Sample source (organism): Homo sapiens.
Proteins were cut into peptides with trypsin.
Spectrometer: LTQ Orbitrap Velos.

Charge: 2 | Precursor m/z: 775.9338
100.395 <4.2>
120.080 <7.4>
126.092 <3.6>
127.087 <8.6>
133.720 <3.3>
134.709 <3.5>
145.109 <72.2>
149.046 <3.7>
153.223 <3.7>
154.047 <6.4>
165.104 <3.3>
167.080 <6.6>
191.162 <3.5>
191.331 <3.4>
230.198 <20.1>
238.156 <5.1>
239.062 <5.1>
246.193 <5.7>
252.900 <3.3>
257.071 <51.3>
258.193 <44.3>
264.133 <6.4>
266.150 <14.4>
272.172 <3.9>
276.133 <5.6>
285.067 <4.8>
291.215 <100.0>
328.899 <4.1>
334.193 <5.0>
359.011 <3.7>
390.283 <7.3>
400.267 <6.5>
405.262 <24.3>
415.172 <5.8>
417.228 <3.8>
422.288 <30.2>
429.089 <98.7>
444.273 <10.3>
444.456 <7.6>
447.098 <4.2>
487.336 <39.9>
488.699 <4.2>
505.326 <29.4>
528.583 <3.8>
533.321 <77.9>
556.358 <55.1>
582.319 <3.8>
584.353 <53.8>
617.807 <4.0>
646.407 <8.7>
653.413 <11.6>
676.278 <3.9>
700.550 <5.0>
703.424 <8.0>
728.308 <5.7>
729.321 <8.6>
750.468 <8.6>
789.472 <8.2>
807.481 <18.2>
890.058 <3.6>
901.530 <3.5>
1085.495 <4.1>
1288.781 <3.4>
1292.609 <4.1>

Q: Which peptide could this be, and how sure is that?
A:
1. (+144.10)-LFQLGPPS(+79.97)PVK(+144.10) - near certain

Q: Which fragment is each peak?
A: 291.215: y1 | 533.321: b3 | 145.109: whole tag | 556.358: y4-H3PO4 | 258.193: b1 | 487.336: y3 | 505.326: a3 | 405.262: b2 | 230.198: a1 | 807.481: y7-H3PO4 | 653.413: y5-H3PO4 | 646.407: b4 | 750.468: y6-H3PO4 | 703.424: b5 | 120.080: imm. F | 390.283: y2 | 276.133: internal-FQ

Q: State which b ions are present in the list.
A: b1, b2, b3, b4 and b5.

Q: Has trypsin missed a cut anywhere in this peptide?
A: None present.

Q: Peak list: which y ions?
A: y1, y2 and y3.